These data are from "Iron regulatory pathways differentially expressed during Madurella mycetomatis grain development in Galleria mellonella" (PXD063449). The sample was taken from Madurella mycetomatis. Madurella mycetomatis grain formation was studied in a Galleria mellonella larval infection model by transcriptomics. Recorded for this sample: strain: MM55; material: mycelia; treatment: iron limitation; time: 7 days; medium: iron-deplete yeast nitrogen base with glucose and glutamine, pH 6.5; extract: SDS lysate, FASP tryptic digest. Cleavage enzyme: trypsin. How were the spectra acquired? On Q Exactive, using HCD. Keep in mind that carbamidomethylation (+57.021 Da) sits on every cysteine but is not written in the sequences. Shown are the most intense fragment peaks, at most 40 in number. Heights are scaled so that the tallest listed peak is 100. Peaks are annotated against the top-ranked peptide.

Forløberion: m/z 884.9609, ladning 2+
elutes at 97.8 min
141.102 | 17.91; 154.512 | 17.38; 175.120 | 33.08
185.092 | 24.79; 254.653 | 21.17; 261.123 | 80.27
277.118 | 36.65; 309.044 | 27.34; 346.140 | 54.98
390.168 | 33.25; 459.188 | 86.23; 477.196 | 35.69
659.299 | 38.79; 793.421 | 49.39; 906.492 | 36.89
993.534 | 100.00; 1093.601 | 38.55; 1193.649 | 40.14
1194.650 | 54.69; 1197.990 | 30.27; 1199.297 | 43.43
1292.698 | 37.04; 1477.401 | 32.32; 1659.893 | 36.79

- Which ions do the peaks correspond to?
    175.12 y1
  793.42 y7
  906.49 y8
  993.53 y9
  1193.65 y11
  1292.70 y12
  261.12 b2
  390.17 b3
  477.20 b4
  459.19 b4-H2O
  659.30 b6-H2O
  185.09 int(PS)
  277.12 int(FE)
  1194.65 y11 M+1

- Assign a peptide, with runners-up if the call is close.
  [+42.0106]-AFESVTVSLPSSSLFR (prob. 99%)

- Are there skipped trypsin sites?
  No, none.

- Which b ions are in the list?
  b2, b3 and b4.

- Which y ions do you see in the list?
  y1, y7, y8, y9, y11 and y12.

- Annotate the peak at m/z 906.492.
  The ion y8 accounts for m/z 906.492: the last 8 residues (LPSSSLFR), charge 1+.